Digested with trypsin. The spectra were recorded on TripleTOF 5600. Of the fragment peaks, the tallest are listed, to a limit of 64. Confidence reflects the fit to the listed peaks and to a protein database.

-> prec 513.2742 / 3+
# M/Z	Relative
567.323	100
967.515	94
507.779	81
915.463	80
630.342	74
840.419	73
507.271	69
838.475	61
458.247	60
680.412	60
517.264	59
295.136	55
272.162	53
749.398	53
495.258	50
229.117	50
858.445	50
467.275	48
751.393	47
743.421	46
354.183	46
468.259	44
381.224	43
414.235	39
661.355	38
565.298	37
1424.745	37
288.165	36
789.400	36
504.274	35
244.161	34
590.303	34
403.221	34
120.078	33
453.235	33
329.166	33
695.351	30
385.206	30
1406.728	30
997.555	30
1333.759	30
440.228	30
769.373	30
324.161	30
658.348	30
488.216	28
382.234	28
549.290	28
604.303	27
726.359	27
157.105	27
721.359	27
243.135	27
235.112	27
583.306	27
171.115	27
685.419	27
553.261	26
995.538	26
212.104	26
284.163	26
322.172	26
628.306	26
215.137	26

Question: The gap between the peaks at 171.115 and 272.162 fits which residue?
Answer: The gap comes to 101.047. The residue that fits is threonine (T), residue mass 101.048.

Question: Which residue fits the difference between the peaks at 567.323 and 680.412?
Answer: Gap of 113.089 observed, consistent with residue mass 113.084 for leucine or isoleucine (L/I).

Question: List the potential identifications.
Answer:
#1 IGTAEVESALVSHPK: strong

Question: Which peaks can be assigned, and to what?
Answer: 244.161 = y2, 381.224 = y3, 468.259 = y4, 567.323 = y5, 284.163 = y5(2+), 680.412 = y6, 838.475 = y8, 967.515 = y9, 1424.745 = y14, 171.115 = b2, 272.162 = b3, 1406.728 = y14-H2O, 769.373 = b8-H2O, 840.419 = b9-H2O, 507.271 = parent-H2O(3+)